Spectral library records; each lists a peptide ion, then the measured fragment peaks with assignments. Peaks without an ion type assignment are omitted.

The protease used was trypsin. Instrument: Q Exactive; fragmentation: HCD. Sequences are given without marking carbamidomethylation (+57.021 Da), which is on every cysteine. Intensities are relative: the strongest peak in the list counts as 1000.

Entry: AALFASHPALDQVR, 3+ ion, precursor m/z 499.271
```text
mz:110.07 ab:425 (Imm-H)
mz:115.09 ab:233 (a_2)
mz:120.08 ab:286 (Imm-F)
mz:143.08 ab:189 (b_2)
mz:175.12 ab:139 (y_1)
mz:197.10 ab:69 (SH-CO internal)
mz:225.10 ab:114 (SH internal)
mz:233.16 ab:110 (LF-CO internal)
mz:256.17 ab:63 (b_3)
mz:261.16 ab:53 (LF internal)
mz:278.12 ab:57 (ASH-H2O internal)
mz:296.13 ab:78 (ASH internal)
mz:402.24 ab:141 (y_3)
mz:443.20 ab:73 (FASH internal)
mz:459.25 ab:60 (y_8-H2O(2+))
mz:468.26 ab:69 (y_8(2+))
mz:547.29 ab:86 (y_10(2+))
mz:620.82 ab:129 (y_11(2+))
mz:630.35 ab:83 (y_5)
mz:701.40 ab:90 (y_6)
mz:798.45 ab:1000 (y_7)
mz:935.50 ab:60 (y_8)
```
Confidence: confident

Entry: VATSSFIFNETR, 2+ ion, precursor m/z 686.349
```text
mz:120.08 ab:290 (Imm-F)
mz:143.12 ab:485 (a_2)
mz:171.11 ab:730 (b_2)
mz:173.09 ab:152 (AT internal)
mz:175.12 ab:269 (y_1)
mz:235.11 ab:96 (SF internal)
mz:272.16 ab:152 (b_3)
mz:276.17 ab:344 (y_2)
mz:519.25 ab:307 (y_4)
mz:666.32 ab:1000 (y_5)
mz:779.40 ab:793 (y_6)
mz:926.47 ab:583 (y_7)
mz:1013.50 ab:561 (y_8)
mz:1100.53 ab:560 (y_9)
mz:1201.58 ab:388 (y_10)
mz:1272.61 ab:97 (y_11)
```
Confidence: confident

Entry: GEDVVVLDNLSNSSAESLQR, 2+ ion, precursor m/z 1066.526
```text
mz:171.15 ab:115 (VV-CO internal)
mz:175.12 ab:266 (y_1)
mz:187.07 ab:148 (b_2)
mz:187.11 ab:187 (DV-CO internal)
mz:199.14 ab:244 (VV internal)
mz:215.10 ab:149 (DV internal)
mz:302.10 ab:911 (b_3)
mz:303.18 ab:229 (y_2)
mz:314.17 ab:299 (DVV internal)
mz:373.17 ab:546 (a_4)
mz:383.16 ab:115 (b_4-H2O)
mz:401.17 ab:940 (b_4)
mz:416.26 ab:108 (y_3)
mz:472.24 ab:394 (a_5)
mz:482.23 ab:180 (b_5-H2O)
mz:500.23 ab:688 (b_5)
mz:503.29 ab:485 (y_4)
mz:571.31 ab:145 (a_6)
mz:599.30 ab:220 (b_6)
mz:632.33 ab:210 (y_5)
mz:703.37 ab:193 (y_6)
mz:790.40 ab:274 (y_7)
mz:877.43 ab:299 (y_8)
mz:991.48 ab:324 (y_9)
mz:1078.51 ab:1000 (y_10)
mz:1191.59 ab:276 (y_11)
mz:1305.64 ab:549 (y_12)
mz:1420.67 ab:719 (y_13)
mz:1533.75 ab:755 (y_14)
mz:1632.81 ab:461 (y_15)
mz:1731.88 ab:116 (y_16)
```
Confidence: confident

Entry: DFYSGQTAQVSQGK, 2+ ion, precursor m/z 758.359
```text
mz:120.08 ab:141 (Imm-F)
mz:129.10 ab:129 (y_1-H2O)
mz:136.08 ab:1000 (Imm-Y)
mz:204.13 ab:242 (y_2)
mz:235.11 ab:972 (a_2)
mz:263.10 ab:591 (b_2)
mz:314.18 ab:78 (y_3-H2O)
mz:332.19 ab:105 (y_3)
mz:419.22 ab:573 (y_4)
mz:426.17 ab:121 (b_3)
mz:518.29 ab:188 (y_5)
mz:646.35 ab:114 (y_6)
mz:717.39 ab:244 (y_7)
mz:818.44 ab:238 (y_8)
mz:946.49 ab:98 (y_9)
mz:1003.52 ab:193 (y_10)
mz:1090.55 ab:345 (y_11)
mz:1253.62 ab:86 (y_12)
```
Confidence: confident

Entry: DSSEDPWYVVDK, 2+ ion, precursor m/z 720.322
```text
mz:129.10 ab:267 (y_1-H2O)
mz:130.09 ab:148 (y_1-NH3)
mz:136.07 ab:114 (Imm-Y)
mz:147.11 ab:310 (y_1)
mz:159.09 ab:191 (Imm-W)
mz:175.07 ab:456 (a_2)
mz:185.06 ab:302 (b_2-H2O)
mz:189.09 ab:191 (SE-CO internal)
mz:199.07 ab:200 (SE-H2O internal)
mz:203.07 ab:216 (b_2)
mz:217.08 ab:285 (SE internal)
mz:245.08 ab:113 (ED internal)
mz:256.14 ab:119 (PW-CO internal)
mz:262.14 ab:348 (y_2)
mz:272.09 ab:428 (b_3-H2O)
mz:284.14 ab:326 (PW internal)
mz:314.10 ab:181 (SED-H2O internal)
mz:332.11 ab:374 (SED internal)
mz:361.21 ab:409 (y_3)
mz:447.20 ab:475 (PWY internal)
mz:453.74 ab:296 (y_7(2+))
mz:460.27 ab:437 (y_4)
mz:546.27 ab:300 (PWYV internal)
mz:562.22 ab:115 (DPWY internal)
mz:623.34 ab:370 (y_5)
mz:645.34 ab:157 (PWYVV internal)
mz:809.42 ab:186 (y_6)
mz:906.47 ab:1000 (y_7)
mz:1021.49 ab:250 (y_8)
```
Confidence: confident